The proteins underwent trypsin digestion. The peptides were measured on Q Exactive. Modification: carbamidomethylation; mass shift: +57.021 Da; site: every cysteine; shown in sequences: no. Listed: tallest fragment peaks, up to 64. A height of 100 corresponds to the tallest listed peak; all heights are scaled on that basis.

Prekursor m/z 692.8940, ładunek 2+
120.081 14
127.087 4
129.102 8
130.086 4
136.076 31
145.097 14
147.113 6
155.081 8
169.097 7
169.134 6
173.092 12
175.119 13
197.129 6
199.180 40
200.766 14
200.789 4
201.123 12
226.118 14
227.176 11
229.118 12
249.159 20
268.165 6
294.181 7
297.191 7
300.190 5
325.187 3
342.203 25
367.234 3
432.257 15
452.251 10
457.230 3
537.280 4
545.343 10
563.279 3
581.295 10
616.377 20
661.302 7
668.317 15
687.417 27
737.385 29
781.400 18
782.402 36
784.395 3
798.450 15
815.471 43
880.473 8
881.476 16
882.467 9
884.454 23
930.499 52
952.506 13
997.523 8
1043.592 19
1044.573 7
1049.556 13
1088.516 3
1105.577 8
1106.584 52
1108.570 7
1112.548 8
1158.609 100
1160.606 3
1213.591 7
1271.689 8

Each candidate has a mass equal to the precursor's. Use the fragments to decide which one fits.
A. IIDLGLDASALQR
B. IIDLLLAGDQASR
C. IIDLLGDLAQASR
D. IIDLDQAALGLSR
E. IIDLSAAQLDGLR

Answer: D

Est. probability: 99%
Marked peaks:
y1 +R	175.119
y4 +GLS	432.257
y5 +L	545.343
y6 +A	616.377
y7 +A	687.417
y8 +Q	815.471
y9 +D	930.499
y10 +L	1043.592
y11 +D	1158.609
y12 +I	1271.689
b2 +II	227.176
b3 +D	342.203
y8-NH3	798.450
a2	199.180
internal-LS	201.123
internal-ID	229.118
internal-IDLD	457.230
Further peaks fit a co-eluting peptide: YLGPAVLMQAYR (2+, m/z 691.37): y4 537.280, y5 668.317, y6 781.400, y7 880.473, y10 1105.577